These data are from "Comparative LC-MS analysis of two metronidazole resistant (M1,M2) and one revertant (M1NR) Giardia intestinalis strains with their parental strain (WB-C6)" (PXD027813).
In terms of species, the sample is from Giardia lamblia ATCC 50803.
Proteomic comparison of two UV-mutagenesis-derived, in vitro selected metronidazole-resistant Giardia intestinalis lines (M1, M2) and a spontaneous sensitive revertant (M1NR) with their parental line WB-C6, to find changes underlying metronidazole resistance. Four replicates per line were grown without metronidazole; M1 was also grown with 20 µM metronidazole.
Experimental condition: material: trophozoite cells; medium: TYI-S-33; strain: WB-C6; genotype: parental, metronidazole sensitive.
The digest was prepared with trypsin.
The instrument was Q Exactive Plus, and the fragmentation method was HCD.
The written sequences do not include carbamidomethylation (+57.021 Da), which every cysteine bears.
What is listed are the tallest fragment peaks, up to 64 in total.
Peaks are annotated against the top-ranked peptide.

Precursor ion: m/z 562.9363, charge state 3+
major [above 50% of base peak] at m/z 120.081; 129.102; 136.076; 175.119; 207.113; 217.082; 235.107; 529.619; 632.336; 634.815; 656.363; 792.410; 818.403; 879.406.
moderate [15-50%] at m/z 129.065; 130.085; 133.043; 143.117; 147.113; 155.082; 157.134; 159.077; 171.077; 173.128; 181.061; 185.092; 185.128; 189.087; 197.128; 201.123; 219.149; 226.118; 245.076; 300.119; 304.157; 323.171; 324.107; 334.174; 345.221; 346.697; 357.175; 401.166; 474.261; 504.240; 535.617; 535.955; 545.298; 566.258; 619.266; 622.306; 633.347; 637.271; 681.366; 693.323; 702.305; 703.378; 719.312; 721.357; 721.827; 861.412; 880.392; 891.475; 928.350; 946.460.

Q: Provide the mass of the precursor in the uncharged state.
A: 1685.787 Da, obtained as 3 × (m/z − 1.00728).

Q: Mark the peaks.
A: 175.119 = y1, 345.221 = y3, 545.298 = y5, 632.336 = y6, 703.378 = y7, 818.403 = y8, 946.460 = y9, 634.815 = y12^2+, 217.082 = b2, 300.119 = b3-18, 401.166 = b4-18, 189.087 = a2, 323.171 = int PPQ, 566.258 = int PPQQD

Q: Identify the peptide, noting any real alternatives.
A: TDTTPPQQDASAEGLR
Confidence: confident

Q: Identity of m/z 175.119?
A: For m/z 175.119, the assignment is y1: the last residue (R), charge 1+.